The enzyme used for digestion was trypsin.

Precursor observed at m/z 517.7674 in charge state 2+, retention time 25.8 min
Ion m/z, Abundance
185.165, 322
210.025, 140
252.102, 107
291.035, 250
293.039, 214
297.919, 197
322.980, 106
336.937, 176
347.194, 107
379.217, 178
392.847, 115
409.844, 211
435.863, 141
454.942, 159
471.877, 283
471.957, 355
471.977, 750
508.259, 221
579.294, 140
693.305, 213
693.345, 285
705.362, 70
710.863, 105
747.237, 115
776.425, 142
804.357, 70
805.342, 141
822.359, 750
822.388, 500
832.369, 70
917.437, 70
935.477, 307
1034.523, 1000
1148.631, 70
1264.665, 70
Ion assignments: y4 = 508.259; y5 +A = 579.294; y6 +N = 693.345; y7 +E = 822.388; y7-H2O = 804.357; y7-NH3 = 805.342; y8-H2O = 917.437; a2 = 185.165; parent = 1034.523
Candidate: VIENAEGFR
Conf.: very strong, 99%
Modified residues: none
Formula: C45H71N13O15
Theoretical neutral mass: 1033.5193 Da
Precursor error: +1.0 ppm
Explained intensity: 34%
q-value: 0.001
Precursor neutral mass: 1033.520 Da